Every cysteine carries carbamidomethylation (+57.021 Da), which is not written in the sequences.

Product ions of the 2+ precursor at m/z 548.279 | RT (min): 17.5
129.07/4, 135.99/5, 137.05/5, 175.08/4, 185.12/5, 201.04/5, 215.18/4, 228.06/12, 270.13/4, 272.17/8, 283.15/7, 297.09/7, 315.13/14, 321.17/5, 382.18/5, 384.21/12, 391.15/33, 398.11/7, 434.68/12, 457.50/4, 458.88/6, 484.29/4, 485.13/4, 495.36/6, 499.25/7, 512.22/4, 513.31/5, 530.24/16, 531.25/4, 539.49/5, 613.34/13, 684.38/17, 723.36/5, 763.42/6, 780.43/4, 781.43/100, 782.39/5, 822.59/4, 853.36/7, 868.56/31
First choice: GGLSPANDTGAK(+8) (0.99)
Theoretical neutral mass: 1094.5448 Da
Intensity explained: 68%
Backbone bonds with an ion: 7 of 11
Neutral mass: 1094.543 Da
Residues the ladder does not order: G1-L3, G10-K12
Fragment annotation:
228.06,b3
283.15,y3
297.09,b4-H2O
315.13,b4
384.21,y4
391.15,y8^2
434.68,y9^2
499.25,y5
613.34,y6
684.38,y7
763.42,y8-H2O
781.43,y8
782.39,y8 13C
853.36,b10-NH3
868.56,y9

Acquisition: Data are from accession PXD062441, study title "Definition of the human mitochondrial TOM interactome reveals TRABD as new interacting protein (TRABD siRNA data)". Origin (species): Homo sapiens. The peptides come from proteins digested with trypsin. Fragmentation: HCD; instrument: Orbitrap Ascend. Low-resolution MS/MS; allow 0.5 m/z on fragment masses.